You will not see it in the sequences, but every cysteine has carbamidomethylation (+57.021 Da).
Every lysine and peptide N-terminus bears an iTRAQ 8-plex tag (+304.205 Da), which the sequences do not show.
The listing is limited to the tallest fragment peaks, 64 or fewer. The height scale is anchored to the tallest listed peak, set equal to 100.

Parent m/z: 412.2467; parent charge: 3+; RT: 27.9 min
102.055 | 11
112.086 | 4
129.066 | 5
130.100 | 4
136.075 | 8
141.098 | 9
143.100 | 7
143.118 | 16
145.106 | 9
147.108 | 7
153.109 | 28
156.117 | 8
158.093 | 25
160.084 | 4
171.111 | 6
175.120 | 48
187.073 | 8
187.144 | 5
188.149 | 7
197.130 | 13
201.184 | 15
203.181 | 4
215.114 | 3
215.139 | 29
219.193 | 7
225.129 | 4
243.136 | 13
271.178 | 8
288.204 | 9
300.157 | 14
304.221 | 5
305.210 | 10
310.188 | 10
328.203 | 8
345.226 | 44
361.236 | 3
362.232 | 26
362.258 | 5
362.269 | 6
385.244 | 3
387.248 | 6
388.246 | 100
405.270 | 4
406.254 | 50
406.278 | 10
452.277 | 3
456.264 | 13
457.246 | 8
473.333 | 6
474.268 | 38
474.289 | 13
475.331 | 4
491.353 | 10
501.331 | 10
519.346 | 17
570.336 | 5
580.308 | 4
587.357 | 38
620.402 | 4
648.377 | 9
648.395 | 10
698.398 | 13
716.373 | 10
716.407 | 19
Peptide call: TIEIEGLR
Posterior probability: 0.99
Molecular formula: C47[13C]7H95N14[15N]O17
Precursor mass error: -4.3 ppm
Matched intensity: 53%
Bonds covered: 7 of 7
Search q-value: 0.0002
Protein match: IF rod domain-containing protein (INA, A0ABI7W069)
Residues: 322-329
Protein's organism: Felis catus
Order not shown by the fragments: none
Fragment matches: imm(E) at 102.06; imm(R-NH3) at 112.09; y1-NH3 at 158.09; y1 at 175.12; int(EG) at 187.07; int(IE-CO) at 215.14; int(IE) at 243.14; y2-NH3 at 271.18; y2 at 288.20; int(IEG) at 300.16; y3-NH3 at 328.20; y3 at 345.23; b1 at 406.25; y4-H2O at 456.26; y4-NH3 at 457.25; y4 at 474.27; a2 at 491.35; b2-H2O at 501.33; b2 at 519.35; y5-NH3 at 570.34; y5 at 587.36; a3 at 620.40; b3 at 648.40; y6-H2O at 698.40; y6 at 716.41

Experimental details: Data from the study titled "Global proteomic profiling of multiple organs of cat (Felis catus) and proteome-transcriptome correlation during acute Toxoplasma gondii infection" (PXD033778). Organism: Felis catus. Proteins were cut into peptides with trypsin. Recorded on TripleTOF 5600.